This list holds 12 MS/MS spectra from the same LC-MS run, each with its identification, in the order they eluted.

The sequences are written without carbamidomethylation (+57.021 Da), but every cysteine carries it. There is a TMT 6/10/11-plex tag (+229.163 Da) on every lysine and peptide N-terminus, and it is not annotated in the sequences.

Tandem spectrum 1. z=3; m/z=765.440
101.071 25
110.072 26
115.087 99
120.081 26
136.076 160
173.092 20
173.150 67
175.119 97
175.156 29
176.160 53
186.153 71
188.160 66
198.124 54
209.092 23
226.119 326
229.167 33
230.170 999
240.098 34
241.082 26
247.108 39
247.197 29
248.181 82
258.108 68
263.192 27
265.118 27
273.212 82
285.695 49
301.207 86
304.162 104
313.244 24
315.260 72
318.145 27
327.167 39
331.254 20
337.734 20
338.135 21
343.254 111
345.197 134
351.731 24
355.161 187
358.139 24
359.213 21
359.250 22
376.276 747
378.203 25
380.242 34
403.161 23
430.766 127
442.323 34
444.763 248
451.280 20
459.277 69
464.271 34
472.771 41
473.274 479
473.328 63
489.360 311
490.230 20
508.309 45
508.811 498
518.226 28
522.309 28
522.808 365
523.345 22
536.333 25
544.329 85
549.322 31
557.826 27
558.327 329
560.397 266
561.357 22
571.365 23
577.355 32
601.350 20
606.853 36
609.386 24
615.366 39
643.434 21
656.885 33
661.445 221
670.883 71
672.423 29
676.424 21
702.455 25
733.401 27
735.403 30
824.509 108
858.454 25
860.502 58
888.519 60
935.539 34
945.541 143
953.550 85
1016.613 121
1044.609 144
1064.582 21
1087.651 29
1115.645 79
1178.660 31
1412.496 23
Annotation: y1 +K 376.276; y2 +I 489.360; y3 +A 560.397; y4 +T 661.445; y5 +Y 824.509; y6 +E 953.550; y8 +PQ 1178.660; b1 +D 345.197; b2 +K 702.455; b2++ 351.731; b3++ +G 380.242; b4 +E 888.519; b4++ 444.763; b5 +G 945.541; b5++ 473.274; b6 +V 1044.609; b6++ 522.808; b7 +A 1115.645; b7++ 558.327; b8++ +P 606.853; b9++ +Q 670.883; b10++ +E 735.403; y1-NH3 359.250; y4-H2O 643.434; y6-H2O 935.539; y7-NH3 1064.582; b5-H2O++ 464.271; b7-H2O++ 549.322; b12-H2O++ 858.454; a6 1016.613; a7 1087.651; int TA 173.092; int PQ-CO 198.124; int PQ 226.119; int QE-H2O 240.098; int YT-H2O 247.108; int QE 258.108; int YT 265.118; int PQE 355.161; int PQEY 518.226; int KGE 544.329; int KGEG 601.350; imm(Q) 101.071; imm(Y) 136.076; cleaved tag 230.170
Peptide: DKGEGVAPQEYTAIK isolated at M+1
Match probability: 99%
Formula: C94[13C]12H172N21[15N]3O31
Bonds covered: 14 of 14

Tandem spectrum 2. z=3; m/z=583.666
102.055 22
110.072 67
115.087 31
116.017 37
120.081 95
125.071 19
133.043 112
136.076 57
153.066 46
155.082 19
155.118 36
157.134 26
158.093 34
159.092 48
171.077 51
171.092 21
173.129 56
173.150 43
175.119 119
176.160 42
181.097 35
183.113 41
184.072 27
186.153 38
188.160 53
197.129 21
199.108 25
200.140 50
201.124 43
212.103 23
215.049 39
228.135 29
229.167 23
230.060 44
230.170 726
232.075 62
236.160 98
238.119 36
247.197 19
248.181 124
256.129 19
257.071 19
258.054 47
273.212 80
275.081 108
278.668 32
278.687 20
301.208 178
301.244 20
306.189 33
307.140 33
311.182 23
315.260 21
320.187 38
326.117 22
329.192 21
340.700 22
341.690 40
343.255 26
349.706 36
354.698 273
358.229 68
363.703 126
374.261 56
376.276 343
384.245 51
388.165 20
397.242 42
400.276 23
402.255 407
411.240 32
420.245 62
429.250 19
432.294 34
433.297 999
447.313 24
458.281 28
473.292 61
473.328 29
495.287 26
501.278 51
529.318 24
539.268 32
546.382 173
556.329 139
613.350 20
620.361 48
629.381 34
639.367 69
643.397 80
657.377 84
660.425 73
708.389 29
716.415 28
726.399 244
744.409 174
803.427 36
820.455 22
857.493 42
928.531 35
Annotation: y1 +K 376.276; y2 +G 433.297; y3 +L 546.382; y4 +N 660.425; y5 +C 820.455; b1 +A 301.208; b2 +T 402.255; b4 +PG 556.329; b5 +T 657.377; b6 +S 744.409; b7 +L 857.493; b8 +A 928.531; y4-NH3 643.397; y5-NH3 803.427; b2-H2O 384.245; b5-H2O 639.367; b6-H2O 726.399; a1 273.212; a2 374.261; a5 629.381; a6 716.415; int PG 155.082; int SL-CO 173.129; int TP-H2O 181.097; int SL-H2O 183.113; int TP 199.108; int NL-CO 200.140; int SL 201.124; int NL 228.135; int AC 232.075; int TPG-H2O 238.119; int TPG 256.129; int CN 275.081; int CNL 388.165; imm(C(cam)) 133.043; cleaved tag 230.170
Peptide: ATPGTSLACNLGK isolated at M+1
Match probability: 99%
Formula: C69[13C]8H132N18[15N]2O23S
Bonds covered: 11 of 12

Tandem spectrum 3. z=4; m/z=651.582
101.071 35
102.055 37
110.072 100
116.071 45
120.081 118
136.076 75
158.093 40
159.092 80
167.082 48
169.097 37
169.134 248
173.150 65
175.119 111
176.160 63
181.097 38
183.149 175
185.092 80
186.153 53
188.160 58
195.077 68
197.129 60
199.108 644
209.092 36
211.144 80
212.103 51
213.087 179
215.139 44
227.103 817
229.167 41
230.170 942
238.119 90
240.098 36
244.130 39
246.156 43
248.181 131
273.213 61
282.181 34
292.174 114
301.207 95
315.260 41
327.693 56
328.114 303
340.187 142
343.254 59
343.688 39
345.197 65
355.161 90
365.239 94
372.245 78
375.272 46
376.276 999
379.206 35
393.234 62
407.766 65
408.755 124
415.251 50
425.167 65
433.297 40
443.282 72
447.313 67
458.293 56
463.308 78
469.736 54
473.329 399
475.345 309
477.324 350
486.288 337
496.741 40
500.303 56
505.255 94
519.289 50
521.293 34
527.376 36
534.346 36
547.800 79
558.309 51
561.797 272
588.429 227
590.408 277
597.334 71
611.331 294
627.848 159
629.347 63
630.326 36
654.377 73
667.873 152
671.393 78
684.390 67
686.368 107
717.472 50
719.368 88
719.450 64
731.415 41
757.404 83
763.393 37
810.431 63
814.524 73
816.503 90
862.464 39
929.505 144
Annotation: y1 +K 376.276; y2 +T 477.324; y3 +I 590.408; y4 +E 719.450; y5 +P 816.503; y5++ 408.755; y6++ +V 458.293; b1 +A 301.207; b2 +A 372.245; b3 +A 443.282; b4 +G 500.303; b5 +E 629.347; b6 +G 686.368; b7 +A 757.404; b5-H2O 611.331; a1 273.213; int PDD 328.114; int PEI 340.187; int PDDP 425.167; imm(E) 102.055; cleaved tag 230.170
Peptide: AAAGEGAM[Oxidation]ETEPDDPVPEITK isolated at M+1
Match probability: 95%
Formula: C105[13C]8H182N24[15N]2O41S
Bonds covered: 13 of 20

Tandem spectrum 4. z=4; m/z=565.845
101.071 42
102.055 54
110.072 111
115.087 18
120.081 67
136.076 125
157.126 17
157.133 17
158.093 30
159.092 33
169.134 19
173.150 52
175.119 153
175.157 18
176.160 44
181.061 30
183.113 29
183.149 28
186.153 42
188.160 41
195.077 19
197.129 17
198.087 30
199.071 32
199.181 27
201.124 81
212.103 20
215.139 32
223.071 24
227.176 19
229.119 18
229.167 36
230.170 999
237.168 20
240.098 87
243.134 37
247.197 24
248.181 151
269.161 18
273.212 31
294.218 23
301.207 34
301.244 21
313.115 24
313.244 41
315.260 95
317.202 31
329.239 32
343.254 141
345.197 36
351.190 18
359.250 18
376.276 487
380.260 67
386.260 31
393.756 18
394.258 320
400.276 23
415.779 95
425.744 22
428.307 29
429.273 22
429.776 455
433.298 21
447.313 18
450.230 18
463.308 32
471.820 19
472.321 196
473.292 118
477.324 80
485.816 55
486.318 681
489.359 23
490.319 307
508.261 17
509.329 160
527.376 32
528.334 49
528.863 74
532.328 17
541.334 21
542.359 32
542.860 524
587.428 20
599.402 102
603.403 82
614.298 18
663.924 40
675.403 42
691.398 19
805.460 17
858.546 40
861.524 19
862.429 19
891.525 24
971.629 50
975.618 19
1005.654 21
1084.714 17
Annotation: y1 +K 376.276; y2 +N 490.319; y3 +L 603.403; y5 +SD 805.460; b1 +K 587.428; b1++ 294.218; b3++ +AE 394.258; b4 +A 858.546; b4++ 429.776; b5 +L 971.629; b5++ 486.318; b6 +L 1084.714; b6++ 542.860; b7++ +L 599.402; b8++ +E 663.924; y1-NH3 359.250; y2-NH3 473.292; int LL-CO 199.181; int DL-CO 201.124; int LE-CO 215.139; int LL 227.176; int DL 229.119; int LE 243.134; imm(Q) 101.071; imm(E) 102.055; cleaved tag 230.170
Peptide: KAEALLLEQSDLNK isolated at M+1
Match probability: 99%
Formula: C92[13C]12H178N21[15N]3O30
Bonds covered: 11 of 13

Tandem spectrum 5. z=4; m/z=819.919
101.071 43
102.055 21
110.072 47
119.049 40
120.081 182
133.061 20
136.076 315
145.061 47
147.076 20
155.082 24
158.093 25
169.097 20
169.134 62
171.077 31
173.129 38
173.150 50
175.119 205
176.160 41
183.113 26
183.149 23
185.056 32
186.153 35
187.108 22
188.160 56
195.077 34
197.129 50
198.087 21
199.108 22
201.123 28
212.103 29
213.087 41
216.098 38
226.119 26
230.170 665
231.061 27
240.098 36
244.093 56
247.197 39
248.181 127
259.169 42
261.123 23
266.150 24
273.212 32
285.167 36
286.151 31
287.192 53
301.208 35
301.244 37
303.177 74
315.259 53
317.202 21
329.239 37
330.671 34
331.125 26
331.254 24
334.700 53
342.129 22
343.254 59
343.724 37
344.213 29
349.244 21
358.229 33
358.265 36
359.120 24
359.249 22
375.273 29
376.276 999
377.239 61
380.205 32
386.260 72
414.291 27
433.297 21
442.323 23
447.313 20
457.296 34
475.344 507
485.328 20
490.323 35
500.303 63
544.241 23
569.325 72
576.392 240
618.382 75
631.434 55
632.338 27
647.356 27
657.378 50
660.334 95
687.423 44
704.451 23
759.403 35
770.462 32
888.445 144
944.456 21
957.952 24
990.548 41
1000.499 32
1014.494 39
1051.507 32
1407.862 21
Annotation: y1 +K 376.276; y2 +V 475.344; y3 +T 576.392; y4 +Q 704.451; b1 +G 287.192; b2 +V 386.260; b3 +N 500.303; b4 +C 660.334; b5 +V 759.403; b6 +E 888.445; b7 +Y 1051.507; b15++ 957.952; b16++ +L 1014.494; y1-NH3 359.249; y4-NH3 687.423; y4-H2O++ 343.724; y4-NH3++ 344.213; a2 358.265; a4 632.338; int SG 145.061; int VS-H2O 169.097; int TV-CO 173.129; int TV-H2O 183.113; int VS 187.108; int SGA-H2O 198.087; int TV 201.123; int SGA 216.098; int DD 231.061; int DQ 244.093; int PY 261.123; int SGAD 331.125; int DDQ 359.120; imm(Q) 101.071; imm(E) 102.055; imm(F) 120.081; imm(Y) 136.076; cleaved tag 230.170
Peptide: GVNCVEYFAGGDRPYLVSGADDQTVK isolated at M+1
Match probability: 99%
Formula: C138[13C]8H225N35[15N]2O46S
Bonds covered: 13 of 25

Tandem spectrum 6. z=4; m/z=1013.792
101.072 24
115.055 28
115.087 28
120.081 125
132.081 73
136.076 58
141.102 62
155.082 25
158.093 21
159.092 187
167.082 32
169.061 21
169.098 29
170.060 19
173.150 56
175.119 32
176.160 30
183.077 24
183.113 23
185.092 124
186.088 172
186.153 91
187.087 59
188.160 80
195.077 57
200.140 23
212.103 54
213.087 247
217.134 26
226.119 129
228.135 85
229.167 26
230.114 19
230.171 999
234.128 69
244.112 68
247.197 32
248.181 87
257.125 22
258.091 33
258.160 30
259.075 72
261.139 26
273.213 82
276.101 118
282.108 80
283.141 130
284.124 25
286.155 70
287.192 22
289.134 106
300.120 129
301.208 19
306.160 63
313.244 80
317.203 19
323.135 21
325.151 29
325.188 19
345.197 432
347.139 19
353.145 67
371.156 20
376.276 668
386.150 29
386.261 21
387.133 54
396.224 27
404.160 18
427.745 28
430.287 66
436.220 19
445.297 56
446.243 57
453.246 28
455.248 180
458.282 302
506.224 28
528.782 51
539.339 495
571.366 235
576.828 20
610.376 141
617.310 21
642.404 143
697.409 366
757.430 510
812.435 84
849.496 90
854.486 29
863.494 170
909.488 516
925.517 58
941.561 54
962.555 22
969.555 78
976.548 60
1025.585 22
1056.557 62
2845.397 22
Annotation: y1 +K 376.276; y2 +Y 539.339; y3 +A 610.376; y4 +S 697.409; y5 +D 812.435; y6 +P 909.488; y6++ 455.248; y7 +F 1056.557; y7++ 528.782; b1 +D 345.197; b2 +I 458.282; b3 +L 571.366; b4 +A 642.404; b5 +D 757.430; b6 +P 854.486; b7 +A 925.517; b12++ 863.494; b15++ +PQV 1025.585; y6-H2O++ 446.243; a1 317.203; a2 430.287; int PA-CO 141.102; int AN-CO 158.093; int PA 169.098; int DP-CO 185.092; int AN 186.088; int NL-CO 200.140; int DP 213.087; int PQ 226.119; int NL 228.135; int QAG 257.125; int VW-CO 258.160; int QM[Oxidation] 276.101; int PDS-H2O 282.108; int PAN 283.141; int ADP 284.124; int VW 286.155; int PDS 300.120; int PQV 325.188; int M[Oxidation]QA 347.139; int PDSA 371.156; int PANL 396.224; int QM[Oxidation]Q 404.160; int SK 445.297; int PQVQ 453.246; imm(Q) 101.072; imm(F) 120.081; imm(Y) 136.076; imm(W) 159.092; cleaved tag 230.171
Peptide: DILADPANLESKPQVQM[Oxidation]QAGQVWFPDSAYK isolated at M+2
Match probability: 90%
Competing matches: DILADPANLESKPQVQMQAGQVW[Oxidation]FPDSAYK isolated at M+2, probability 5%
Formula: C174[13C]12H288N41[15N]3O54S
Bonds covered: 16 of 29

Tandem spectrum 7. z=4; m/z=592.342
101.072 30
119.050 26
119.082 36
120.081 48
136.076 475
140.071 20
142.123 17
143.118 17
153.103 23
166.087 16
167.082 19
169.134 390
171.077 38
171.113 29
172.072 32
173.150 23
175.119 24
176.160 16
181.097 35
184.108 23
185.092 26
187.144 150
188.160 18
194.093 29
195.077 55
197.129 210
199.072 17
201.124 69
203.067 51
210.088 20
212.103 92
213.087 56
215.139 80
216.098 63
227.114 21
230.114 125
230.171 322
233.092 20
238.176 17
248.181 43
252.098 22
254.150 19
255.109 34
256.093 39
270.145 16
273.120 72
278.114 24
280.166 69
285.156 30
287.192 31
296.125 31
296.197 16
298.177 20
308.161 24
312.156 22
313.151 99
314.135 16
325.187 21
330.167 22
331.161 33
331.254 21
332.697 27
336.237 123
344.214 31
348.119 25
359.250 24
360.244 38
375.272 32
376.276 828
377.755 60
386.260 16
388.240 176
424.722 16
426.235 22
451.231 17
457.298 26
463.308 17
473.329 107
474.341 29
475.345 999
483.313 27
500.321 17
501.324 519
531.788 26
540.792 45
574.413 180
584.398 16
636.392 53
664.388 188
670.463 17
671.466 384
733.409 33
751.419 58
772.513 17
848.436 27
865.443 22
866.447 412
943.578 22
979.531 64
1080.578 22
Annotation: y1 +K 376.276; y2 +V 475.345; y2++ 238.176; y3 +V 574.413; y4 +P 671.466; y4++ 336.237; y5 +T 772.513; y7 +GN 943.578; b1 +G 287.192; b2 +T 388.240; b3 +L 501.324; b4 +Y 664.388; b5 +S 751.419; b6 +D 866.447; b7 +I 979.531; b8 +T 1080.578; y1-NH3 359.250; y5-H2O++ 377.755; b3-H2O 483.313; b5-H2O 733.409; b6-H2O 848.436; a2 360.244; a3 473.329; a4 636.392; int IG-CO 143.118; int PV-CO 169.134; int IG 171.113; int GN 172.072; int TL-CO 187.144; int PV 197.129; int SD 203.067; int TQ-H2O 212.103; int TL 215.139; int NT 216.098; int TQ 230.114; int GNT-H2O 255.109; int GNT 273.120; int TPV-H2O 280.166; int IGN 285.156; int PVV 296.197; int TPV 298.177; int DIT-H2O 312.156; int NTP 313.151; int DIT 330.167; int TQT 331.161; imm(Q) 101.072; imm(Y) 136.076; cleaved tag 230.171
Peptide: GTLYSDITQTIGNTPVVK isolated at M+1
Match probability: 99%
Formula: C100[13C]8H179N23[15N]2O33
Bonds covered: 14 of 17

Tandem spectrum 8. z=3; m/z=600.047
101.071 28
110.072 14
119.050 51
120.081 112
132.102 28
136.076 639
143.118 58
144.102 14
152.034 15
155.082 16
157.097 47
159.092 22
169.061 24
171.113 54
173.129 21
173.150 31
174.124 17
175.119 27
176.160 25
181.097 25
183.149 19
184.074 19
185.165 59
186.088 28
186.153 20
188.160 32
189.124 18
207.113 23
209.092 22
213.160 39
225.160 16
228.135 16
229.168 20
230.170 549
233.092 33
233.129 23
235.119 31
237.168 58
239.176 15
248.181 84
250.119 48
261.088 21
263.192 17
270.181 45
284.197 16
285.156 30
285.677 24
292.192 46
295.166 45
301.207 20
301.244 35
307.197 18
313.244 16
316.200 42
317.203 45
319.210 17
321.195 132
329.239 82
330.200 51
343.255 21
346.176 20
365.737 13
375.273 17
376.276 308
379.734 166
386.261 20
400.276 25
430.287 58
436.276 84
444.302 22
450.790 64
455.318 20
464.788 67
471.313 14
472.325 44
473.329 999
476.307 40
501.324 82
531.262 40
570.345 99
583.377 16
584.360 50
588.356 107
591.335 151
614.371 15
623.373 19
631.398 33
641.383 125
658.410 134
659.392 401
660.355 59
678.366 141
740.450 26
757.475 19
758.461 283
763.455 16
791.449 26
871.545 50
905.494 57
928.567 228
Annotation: y1 +K 376.276; y2 +P 473.329; y2++ 237.168; y4 +GQ 658.410; y5 +V 757.475; b1 +S 317.203; b2 +L 430.287; b3 +A 501.324; b4 +S 588.356; b5 +A 659.392; b6 +V 758.461; b7 +L 871.545; b8 +G 928.567; y2-H2O 455.318; y3-H2O 583.377; y3-NH3 584.360; y4-NH3++ 321.195; b4-H2O 570.345; b5-H2O 641.383; b6-H2O 740.450; a5 631.398; int AV-CO 143.118; int VG 157.097; int AV 171.113; int VL-CO 185.165; int GQ 186.088; int VL 213.160; int VLG 270.181; int AVL 284.197; int VGQ 285.156; imm(Q) 101.071; cleaved tag 230.170
Peptide: SLASAVLGLVGQPK
Match probability: 99%
Formula: C76[13C]8H146N18[15N]2O22
Bonds covered: 12 of 13

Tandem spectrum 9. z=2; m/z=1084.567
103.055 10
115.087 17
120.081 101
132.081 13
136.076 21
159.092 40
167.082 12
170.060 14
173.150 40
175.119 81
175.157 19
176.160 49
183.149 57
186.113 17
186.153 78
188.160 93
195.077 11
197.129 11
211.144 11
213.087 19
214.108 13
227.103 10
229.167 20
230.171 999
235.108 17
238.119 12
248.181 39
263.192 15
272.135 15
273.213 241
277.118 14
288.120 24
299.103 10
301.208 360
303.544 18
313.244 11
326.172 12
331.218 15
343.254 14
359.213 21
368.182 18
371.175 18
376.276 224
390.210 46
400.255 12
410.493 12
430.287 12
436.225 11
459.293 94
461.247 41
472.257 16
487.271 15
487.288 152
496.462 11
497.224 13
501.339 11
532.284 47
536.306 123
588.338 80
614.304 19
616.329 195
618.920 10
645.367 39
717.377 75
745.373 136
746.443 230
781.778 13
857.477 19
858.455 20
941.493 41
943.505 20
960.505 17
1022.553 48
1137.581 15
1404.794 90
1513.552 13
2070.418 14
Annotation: y1 +K 376.276; y2 +C 536.306; y4 +PL 746.443; y6 +FE 1022.553; y7 +D 1137.581; b1 +A 301.208; b2 +W 487.288; b3 +E 616.329; b4 +E 745.373; b5 +L 858.455; y5-H2O 857.477; b6-H2O 941.493; a1 273.213; a2 459.293; a3 588.338; a4 717.377; int PL-CO 183.149; int PL 211.144; int EP 227.103; int FE 277.118; int TAD 288.120; int PLC 371.175; imm(F) 120.081; imm(W) 159.092; cleaved tag 230.171
Peptide: AWEELTADFEPLCK isolated at M+1
Match probability: 99%
Formula: C93[13C]8H153N19[15N]2O29S
Bonds covered: 10 of 13

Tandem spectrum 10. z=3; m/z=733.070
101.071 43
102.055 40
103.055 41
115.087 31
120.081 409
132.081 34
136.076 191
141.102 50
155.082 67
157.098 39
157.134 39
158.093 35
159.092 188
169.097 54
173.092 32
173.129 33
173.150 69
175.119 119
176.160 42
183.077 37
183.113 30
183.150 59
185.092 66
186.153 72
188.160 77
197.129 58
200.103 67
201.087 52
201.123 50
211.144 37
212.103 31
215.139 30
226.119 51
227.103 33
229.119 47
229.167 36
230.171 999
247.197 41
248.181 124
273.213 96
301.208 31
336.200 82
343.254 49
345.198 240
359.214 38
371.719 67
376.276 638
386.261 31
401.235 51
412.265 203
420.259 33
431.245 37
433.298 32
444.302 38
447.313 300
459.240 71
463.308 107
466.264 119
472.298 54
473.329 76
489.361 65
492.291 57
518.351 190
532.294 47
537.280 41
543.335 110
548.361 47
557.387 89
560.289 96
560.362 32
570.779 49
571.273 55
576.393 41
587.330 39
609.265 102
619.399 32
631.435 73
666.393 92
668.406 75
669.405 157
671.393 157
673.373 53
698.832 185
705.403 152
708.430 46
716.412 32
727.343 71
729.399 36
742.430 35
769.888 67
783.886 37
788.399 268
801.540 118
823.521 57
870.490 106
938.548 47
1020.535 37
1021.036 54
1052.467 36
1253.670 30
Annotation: y1 +K 376.276; y2 +A 447.313; y3 +A 518.351; y4 +I 631.435; y6 +GL 801.540; y7 +D[Cation:Na] 938.548; y11++ 705.403; b1 +D 345.198; b2 +N 459.240; b3 +T 560.289; b4 +L 673.373; b5 +D 788.399; a2 431.245; a3 532.294; imm(W) 159.092; cleaved tag 230.171
Peptide: DNTLDTAWLDGLIAAK + a sodium ion in place of a proton (+21.982 Da) (site open)
Match probability: 90%

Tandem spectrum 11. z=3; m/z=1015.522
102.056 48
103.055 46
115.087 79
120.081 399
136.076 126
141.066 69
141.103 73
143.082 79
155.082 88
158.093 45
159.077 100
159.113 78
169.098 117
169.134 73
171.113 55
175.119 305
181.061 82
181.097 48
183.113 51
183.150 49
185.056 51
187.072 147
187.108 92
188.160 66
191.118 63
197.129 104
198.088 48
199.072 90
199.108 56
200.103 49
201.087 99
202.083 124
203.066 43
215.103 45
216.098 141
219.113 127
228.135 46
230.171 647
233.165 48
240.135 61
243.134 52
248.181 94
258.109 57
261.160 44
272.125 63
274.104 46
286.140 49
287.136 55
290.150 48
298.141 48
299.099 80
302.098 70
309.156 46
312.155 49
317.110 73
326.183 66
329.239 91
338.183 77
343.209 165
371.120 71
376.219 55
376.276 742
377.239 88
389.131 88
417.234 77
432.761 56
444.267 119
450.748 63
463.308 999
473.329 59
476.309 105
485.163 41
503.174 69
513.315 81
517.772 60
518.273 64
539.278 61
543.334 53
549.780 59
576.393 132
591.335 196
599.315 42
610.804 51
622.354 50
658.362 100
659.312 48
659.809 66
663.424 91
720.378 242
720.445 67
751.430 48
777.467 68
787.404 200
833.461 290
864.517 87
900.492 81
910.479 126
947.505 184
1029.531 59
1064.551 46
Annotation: y1 +K 376.276; y2 +S 463.308; y3 +I 576.393; y4 +S 663.424; y5 +G 720.445; y6 +G 777.467; b1 +F 377.239; b2 +V 476.309; b3 +D 591.335; b4 +E 720.378; b5 +I 833.461; b6 +N 947.505; int GGS 202.083; int ADA 258.109; int SDA 274.104; int AVD 286.140; int FAA 290.150; int NSD-H2O 299.099; int DAD 302.098; int NSD 317.110; int SDAD 389.131; imm(E) 102.056; imm(F) 120.081; cleaved tag 230.171
Peptide: FVDEINSDADALFAAVDADGGGSISK isolated at M+2
Match probability: 90%
Formula: C127[13C]8H210N30[15N]2O47
Bonds covered: 12 of 25

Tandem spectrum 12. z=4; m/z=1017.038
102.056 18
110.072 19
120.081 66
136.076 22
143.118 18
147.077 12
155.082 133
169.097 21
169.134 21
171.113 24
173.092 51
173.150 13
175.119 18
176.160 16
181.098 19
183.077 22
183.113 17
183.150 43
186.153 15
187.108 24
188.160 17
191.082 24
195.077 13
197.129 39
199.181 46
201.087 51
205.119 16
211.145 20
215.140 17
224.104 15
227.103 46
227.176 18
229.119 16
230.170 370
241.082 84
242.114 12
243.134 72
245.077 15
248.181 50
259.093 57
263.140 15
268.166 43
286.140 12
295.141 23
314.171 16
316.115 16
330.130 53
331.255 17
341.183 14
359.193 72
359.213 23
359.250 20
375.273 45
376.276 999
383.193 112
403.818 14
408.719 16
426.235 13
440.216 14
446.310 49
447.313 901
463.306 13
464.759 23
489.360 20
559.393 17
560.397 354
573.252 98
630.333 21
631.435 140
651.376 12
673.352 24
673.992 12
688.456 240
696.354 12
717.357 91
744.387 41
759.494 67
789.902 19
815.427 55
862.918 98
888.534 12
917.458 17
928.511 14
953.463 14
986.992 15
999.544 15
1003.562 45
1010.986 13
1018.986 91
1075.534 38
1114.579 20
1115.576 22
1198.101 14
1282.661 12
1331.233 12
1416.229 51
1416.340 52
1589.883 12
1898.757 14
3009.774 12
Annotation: y1 +K 376.276; y2 +A 447.313; y3 +L 560.397; y4 +A 631.435; y5 +G 688.456; y6 +A 759.494; y7 +E 888.534; y8 +D 1003.562; b1 +E 359.213; b3 +WQ 673.352; b4 +A 744.387; b5 +A 815.427; b6 +I 928.511; b7 +A 999.544; b8 +D 1114.579; b14++ 862.918; b17++ +PTN 1018.986; b18++ +L 1075.534; y1-NH3 359.250; b11-H2O++ 696.354; b16-NH3++ 953.463; int PA 169.097; int EA-CO 173.092; int EA-H2O 183.077; int LL-CO 199.181; int EA 201.087; int LE-CO 215.140; int LL 227.176; int LD 229.119; int EE-H2O 241.082; int LE 243.134; int DE 245.077; int EE 259.093; int LEA 314.171; int DEA 316.115; int EAE 330.130; int PTNL 426.235; imm(E) 102.056; imm(H) 110.072; cleaved tag 230.170; b8 isotope 1115.576
Peptide: EWQAAIADGTHPAM[Oxidation]PTNLLEAEELLLDEAGALAK isolated at M+2
Match probability: 95%
Formula: C174[13C]8H290N42[15N]2O58S
Bonds covered: 18 of 33

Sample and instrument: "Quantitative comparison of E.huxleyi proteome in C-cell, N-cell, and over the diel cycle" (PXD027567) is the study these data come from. The sample was taken from Emiliania huxleyi. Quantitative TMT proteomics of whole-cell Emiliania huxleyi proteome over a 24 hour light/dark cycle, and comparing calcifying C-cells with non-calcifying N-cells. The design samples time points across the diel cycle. Protein digestion was performed with trypsin. MS/MS on Q Exactive HF, fragmentation by HCD.